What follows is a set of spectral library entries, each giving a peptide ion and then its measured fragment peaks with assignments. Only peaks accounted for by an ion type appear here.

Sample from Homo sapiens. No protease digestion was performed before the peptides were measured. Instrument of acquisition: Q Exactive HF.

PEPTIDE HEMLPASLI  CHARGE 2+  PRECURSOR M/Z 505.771
110.072 4 immonium H
132.102 20 y1
173.129 5 internal SL-CO
201.124 6 internal SL
245.187 12 y2
267.109 6 b2
304.648 6 b5++
340.166 3 b6++
380.140 3 b3-H2O
398.150 8 b3
483.240 3 a4
511.235 58 b4
679.325 23 b6
738.363 5 a7
748.347 100 b7-H2O
766.358 68 b7
851.448 4 a8
861.432 13 b8-H2O
879.442 25 b8
Probability: 99%